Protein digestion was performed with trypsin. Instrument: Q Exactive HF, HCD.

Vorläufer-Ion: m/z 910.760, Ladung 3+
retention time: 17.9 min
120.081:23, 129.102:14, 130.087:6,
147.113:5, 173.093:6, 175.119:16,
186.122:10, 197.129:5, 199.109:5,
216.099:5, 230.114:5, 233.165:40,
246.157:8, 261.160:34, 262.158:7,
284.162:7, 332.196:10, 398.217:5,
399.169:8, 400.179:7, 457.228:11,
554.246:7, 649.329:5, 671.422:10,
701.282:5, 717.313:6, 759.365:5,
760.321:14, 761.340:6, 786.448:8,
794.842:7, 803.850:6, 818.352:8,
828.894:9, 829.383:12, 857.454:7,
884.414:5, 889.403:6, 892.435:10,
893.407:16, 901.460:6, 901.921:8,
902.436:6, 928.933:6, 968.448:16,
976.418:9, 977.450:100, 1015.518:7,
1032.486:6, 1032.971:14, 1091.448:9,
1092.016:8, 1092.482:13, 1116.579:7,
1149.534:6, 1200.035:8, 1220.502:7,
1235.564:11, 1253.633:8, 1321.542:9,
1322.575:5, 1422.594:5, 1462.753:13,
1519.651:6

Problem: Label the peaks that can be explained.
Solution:
y19^2+	977.450
a2	233.165
b2	261.160
Imm-F	120.081
y17^2+	893.407
y19-H2O^2+	968.448
y1	175.119
y20-NH3^2+	1032.971
y24^2+	1235.564
y6	671.422
b3	332.196
y16^2+	828.894
y11	1253.633
y23^2+	1200.035
y21^2+	1092.016
y2	246.157
y7	786.448
y9	1015.518
y10	1116.579
y22^2+	1149.534
y8	901.460
y18^2+	928.933
y20-H2O^2+	1032.486
int AT	173.093
b6	649.329
y17-H2O^2+	884.414
b7-H2O	759.365
int TQ	230.114
int TN	216.099

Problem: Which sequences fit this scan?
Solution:
1. LFATDTQPAEGGSSDHTNDDLAQIAR - 99%

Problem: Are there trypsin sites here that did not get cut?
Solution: No, none.

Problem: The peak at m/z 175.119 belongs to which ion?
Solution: The m/z 175.119 peak is y1, meaning the last residue (R), charge 1+.